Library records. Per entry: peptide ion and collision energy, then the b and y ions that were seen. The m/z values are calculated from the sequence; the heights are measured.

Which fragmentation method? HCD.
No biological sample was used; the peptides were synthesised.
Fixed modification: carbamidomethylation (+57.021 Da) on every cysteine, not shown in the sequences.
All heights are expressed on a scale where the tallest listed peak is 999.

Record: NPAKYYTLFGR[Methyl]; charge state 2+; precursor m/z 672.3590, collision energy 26
189.1346   20 y1;
212.1030   360 b2;
246.1561   40 y2;
283.1401   260 b3;
393.2245   100 y3;
411.2350   160 b4;
506.3085   50 y4;
531.2925   140 y8^2;
566.8111   180 y9^2;
574.2984   140 b5;
607.3562   160 y5;
615.3375   470 y10^2;
737.3617   40 b6;
770.4196   440 y6;
933.4828   999 y7;
951.4935   10 b8;
1061.5779   430 y8;
1098.5619   10 b9;
1132.6150   120 y9

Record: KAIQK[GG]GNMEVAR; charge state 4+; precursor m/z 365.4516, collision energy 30
173.1159   20 y3^2;
175.1190   490 y1;
200.1394   80 b2;
246.1561   569 y2;
313.2234   190 b3;
342.2136   20 b5^2;
345.2245   999 y3;
427.7458   60 b7^2;
441.2820   70 b4;
474.2671   430 y4;
493.2660   30 b8^2;
605.3076   70 y5;
683.4199   40 b5;
719.3505   20 y6;
740.4413   60 b6;
776.3719   30 y7;
854.4843   30 b7

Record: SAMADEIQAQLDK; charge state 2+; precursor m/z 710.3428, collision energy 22
147.1128   170 y1;
159.0764   140 b2;
262.1397   250 y2;
290.1169   500 b3;
361.1540   350 b4;
375.2238   260 y3;
476.1810   130 b5;
503.2824   320 y4;
565.7880   80 y10^2;
574.3195   529 y5;
605.2236   220 b6;
631.3083   819 y11^2;
702.3781   839 y6;
718.3076   300 b7;
815.4622   470 y7;
846.3662   150 b8;
917.4033   90 b9;
944.5048   360 y8;
1045.4619   120 b10;
1059.5317   919 y9;
1130.5688   999 y10;
1158.5459   100 b11;
1261.6093   190 y11;
1273.5729   70 b12

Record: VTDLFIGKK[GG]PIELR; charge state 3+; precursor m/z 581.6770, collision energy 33
175.1190   140 y1;
201.1234   370 b2;
288.2030   280 y2;
314.1949   40 y5^2;
316.1503   300 b3;
417.2456   90 y3;
429.2344   40 b4;
435.2638   90 y6^2;
499.3113   180 y7^2;
527.8220   649 y8^2;
584.3641   450 y9^2;
627.3824   999 y5;
657.8983   569 y10^2;
714.4403   250 y11^2;
771.9537   719 y12^2;
822.4776   509 y13^2;
869.5203   410 y6;
997.6153   110 y7;
1054.6367   719 y8;
1167.7208   200 y9

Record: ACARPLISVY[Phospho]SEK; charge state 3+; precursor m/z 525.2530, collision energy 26
147.1128   190 y1;
232.0750   130 b2;
335.1787   110 b6^2;
391.7207   160 b7^2;
396.6624   220 y6^2;
435.2367   50 b8^2;
453.2044   30 y7^2;
606.2171   230 y4;
636.3234   100 y10^2;
669.3501   460 b6;
671.8420   999 y11^2;
705.2855   120 y5;
751.8573   330 y12^2;
782.4341   190 b7;
792.3175   609 y6;
869.4662   50 b8;
1115.5385   40 y9

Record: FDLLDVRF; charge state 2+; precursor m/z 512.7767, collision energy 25
166.0863   90 y1;
263.1026   699 b2;
322.1874   70 y2;
376.1867   440 b3;
381.7291   120 y6^2;
421.2558   410 y3;
430.2372   40 b7^2;
489.2708   50 b4;
536.2827   949 y4;
604.2977   40 b5;
649.3668   859 y5;
762.4509   999 y6;
859.4672   50 b7;
877.4778   450 y7

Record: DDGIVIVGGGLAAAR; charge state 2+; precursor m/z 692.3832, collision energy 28
175.1190   40 y1;
231.0612   50 b2;
246.1561   30 y2;
288.0826   519 b3;
317.1932   40 y3;
386.2272   20 y9^2;
388.2303   50 y4;
401.1667   629 b4;
492.3035   20 y11^2;
500.2351   450 b5;
501.3144   20 y5;
558.3358   60 y6;
613.3192   220 b6;
615.3573   220 y7;
672.3787   999 y8;
712.3876   50 b7;
769.4091   20 b8;
771.4471   759 y9;
884.5312   649 y10;
983.5997   529 y11

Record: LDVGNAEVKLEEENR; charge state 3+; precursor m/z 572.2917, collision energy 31
175.1190   30 y1;
229.1183   400 b2;
289.1619   120 y2;
328.1867   30 b3;
418.2045   60 y3;
459.2380   70 y7^2;
508.7722   90 y8^2;
547.2471   140 y4;
570.2882   30 b6;
573.2935   60 y9^2;
608.8120   180 y10^2;
665.8335   160 y11^2;
676.2897   220 y5;
694.3442   999 y12^2;
699.3308   10 b7;
743.8784   899 y13^2;
789.3737   370 y6;
801.3919   649 y14^2;
917.4687   290 y7;
926.4942   10 b9;
1016.5371   170 y8;
1145.5797   80 y9;
1216.6168   30 y10;
1387.6812   10 y12

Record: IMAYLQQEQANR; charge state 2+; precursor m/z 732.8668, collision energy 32
175.1190   220 y1;
245.1318   899 b2;
289.1619   160 y2;
316.1689   589 b3;
360.1990   200 y3;
479.2323   190 b4;
488.2576   260 y4;
617.3002   290 y5;
745.3588   589 y6;
873.4173   999 y7;
986.5014   909 y8;
1149.5647   609 y9;
1220.6018   879 y10

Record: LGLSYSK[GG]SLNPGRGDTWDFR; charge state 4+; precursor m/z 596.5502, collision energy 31
171.1128   210 b2;
175.1190   50 y1;
284.1969   50 b3;
322.1874   799 y2;
371.2289   40 b4;
402.8599   100 y10^3;
437.2143   30 y3;
555.2598   60 y9^2;
588.2922   200 y14^3;
603.7861   999 y10^2;
617.3029   180 y15^3;
623.2936   30 y4;
660.8076   649 y11^2;
671.6573   160 y16^3;
700.6680   200 y17^3;
717.3497   240 y12^2;
724.3413   100 y5;
738.3627   100 y18^3;
757.3698   230 y19^3;
760.8657   709 y13^2;
772.9126   40 b14^2;
830.4261   30 b15^2;
881.9346   210 y14^2;
925.4506   460 y15^2;
950.4942   70 b8;
1006.9823   80 y16^2;
1050.4983   150 y17^2

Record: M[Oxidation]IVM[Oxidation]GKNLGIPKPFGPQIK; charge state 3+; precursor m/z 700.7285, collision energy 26
147.1128   180 y1;
260.1969   60 y2;
261.1267   230 b2;
360.1952   200 b3;
393.7291   110 y7^2;
485.3082   50 y4;
488.7513   140 b9^2;
506.3029   879 y9^2;
507.2306   60 b4;
542.3297   60 y5;
545.2934   190 b10^2;
562.8450   60 y10^2;
591.3557   50 y11^2;
692.3470   70 b6;
704.9192   80 y13^2;
786.4509   999 y7;
797.4774   200 y15^2;
808.4386   40 b15^2;
870.9951   390 y16^2;
914.5458   70 y8;
919.4740   50 b8;
920.5293   490 y17^2;
976.4954   240 b9;
977.0714   50 y18^2;
977.5363   60 b18^2;
1011.5986   889 y9;
1089.5795   519 b10;
1181.7041   40 y11